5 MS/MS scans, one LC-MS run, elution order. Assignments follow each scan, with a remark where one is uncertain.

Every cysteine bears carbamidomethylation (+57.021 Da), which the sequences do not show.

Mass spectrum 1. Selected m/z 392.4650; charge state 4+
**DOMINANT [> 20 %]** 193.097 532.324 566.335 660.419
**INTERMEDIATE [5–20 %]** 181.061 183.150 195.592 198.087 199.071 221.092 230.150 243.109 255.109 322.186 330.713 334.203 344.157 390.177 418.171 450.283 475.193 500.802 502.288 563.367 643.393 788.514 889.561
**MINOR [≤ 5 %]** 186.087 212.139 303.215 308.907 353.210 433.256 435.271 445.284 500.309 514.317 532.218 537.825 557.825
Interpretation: QSGYGGQTKPIFRK
Certainty: 99%
Modifications: none; Formula: C70H111N21O20; Calculated monoisotopic mass: 1565.8314 Da; Bond coverage: 8 of 13; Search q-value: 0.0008; Measured neutral mass: 1565.831 Da; Residues the ladder does not order: Q1-Y4, G6-Q7, R13-K14
Annotated peaks: 186.087 internal-GQ, 193.097 internal-GY-CO, 198.087 b2-H2O, 199.071 b2-NH3, 212.139 internal-TK-H2O, 221.092 internal-GY, 230.150 internal-TK, 243.109 internal-GGQ, 255.109 b3-H2O, 303.215 y2, 330.713 y5++, 344.157 internal-GGQT, 418.171 b4-H2O, 433.256 y3-NH3, 445.284 y7++, 450.283 y3, 475.193 b5-H2O, 500.309 y8-H2O++, 500.802 y8-NH3++, 514.317 internal-PIFR, 532.218 b6-H2O, 537.825 y9++, 557.825 y10-NH3++, 563.367 y4, 566.335 y10++, 643.393 y5-NH3, 660.419 y5, 788.514 y6, 889.561 y7

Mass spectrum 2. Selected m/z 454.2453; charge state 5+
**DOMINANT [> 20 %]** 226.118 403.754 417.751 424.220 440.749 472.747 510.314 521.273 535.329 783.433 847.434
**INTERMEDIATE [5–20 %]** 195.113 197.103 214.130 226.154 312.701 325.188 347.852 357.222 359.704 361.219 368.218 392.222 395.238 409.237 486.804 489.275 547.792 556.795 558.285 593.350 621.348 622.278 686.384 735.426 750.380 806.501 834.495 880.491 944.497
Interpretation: KASAHSIVECDPVRKEVSVR
Certainty: 60%
Runners-up: something unlisted - 40%
Measured neutral mass: 2266.190 Da
Annotated peaks: 357.222 y9+++, 361.219 y3, 486.804 y8++, 535.329 y9++

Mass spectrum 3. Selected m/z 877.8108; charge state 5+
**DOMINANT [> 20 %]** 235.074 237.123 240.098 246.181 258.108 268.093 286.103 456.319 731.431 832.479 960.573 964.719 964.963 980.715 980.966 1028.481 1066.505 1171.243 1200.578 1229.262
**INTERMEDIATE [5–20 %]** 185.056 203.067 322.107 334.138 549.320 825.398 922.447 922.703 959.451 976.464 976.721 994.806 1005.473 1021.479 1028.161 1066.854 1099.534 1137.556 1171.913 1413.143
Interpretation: DSTYSM[Oxidation]SSTLTLTKDEYERHNSYTCEATHKTSTSPIVK
Certainty: 60%
Runners-up: something unlisted - 40%
Measured neutral mass: 4384.018 Da
Annotated peaks: 185.056 b2-H2O, 203.067 b2, 246.181 y2, 286.103 b3-H2O, 322.107 internal-SM[Oxidation]S, 456.319 y4, 549.320 y10++, 731.431 y7, 832.479 y8, 960.573 y9, 1028.161 y26+++, 1099.534 y28+++

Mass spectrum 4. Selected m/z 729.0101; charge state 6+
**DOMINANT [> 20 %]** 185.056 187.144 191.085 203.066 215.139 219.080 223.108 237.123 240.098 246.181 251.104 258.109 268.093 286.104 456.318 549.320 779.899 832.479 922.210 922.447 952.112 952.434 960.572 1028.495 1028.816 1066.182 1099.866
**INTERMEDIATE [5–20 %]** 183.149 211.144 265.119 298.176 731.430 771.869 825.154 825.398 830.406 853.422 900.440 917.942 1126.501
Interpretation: DSTYSMSSTLTLTKDEYERHNSYTCEATHKTSTSPIVK
Certainty: 60%
Runners-up: something unlisted - 40%
Measured neutral mass: 4368.017 Da
Annotated peaks: 185.056 b2-H2O, 203.066 b2, 246.181 y2, 286.104 b3-H2O, 298.176 internal-SPI, 456.318 y4, 549.320 y10++, 731.430 y7, 779.899 y14++, 832.479 y8, 960.572 y9

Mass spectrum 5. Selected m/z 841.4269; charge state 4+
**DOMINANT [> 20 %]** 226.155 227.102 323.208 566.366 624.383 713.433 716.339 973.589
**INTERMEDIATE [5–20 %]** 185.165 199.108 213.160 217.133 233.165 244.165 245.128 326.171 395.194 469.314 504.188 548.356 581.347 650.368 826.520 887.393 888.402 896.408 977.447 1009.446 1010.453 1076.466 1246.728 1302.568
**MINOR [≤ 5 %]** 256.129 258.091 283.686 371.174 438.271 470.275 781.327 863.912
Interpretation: CPTCPTCHK[Acetyl]CPVPELLGGPSVFIFPPKPK
Certainty: 75%
Runners-up: [Acetyl]-CPTCPTCHKCPVPELLGGPSVFIFPPKPK - 15%
Measured neutral mass: 3361.678 Da
Annotated peaks (top candidate): 226.155 y2-H2O, 244.165 y2, 258.091 b2, 283.686 y5++, 323.208 internal-PPK, 326.171 internal-VPE, 469.314 y4, 470.275 internal-FPPK, 566.366 y5, 713.433 y6, 826.520 y7, 973.589 y8

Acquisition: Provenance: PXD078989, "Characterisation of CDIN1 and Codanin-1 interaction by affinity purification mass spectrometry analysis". Biological source: Homo sapiens. Sample details: strain: HUDEP-2. Protease used: trypsin. Spectra were acquired by HCD fragmentation; the instrument was Q Exactive.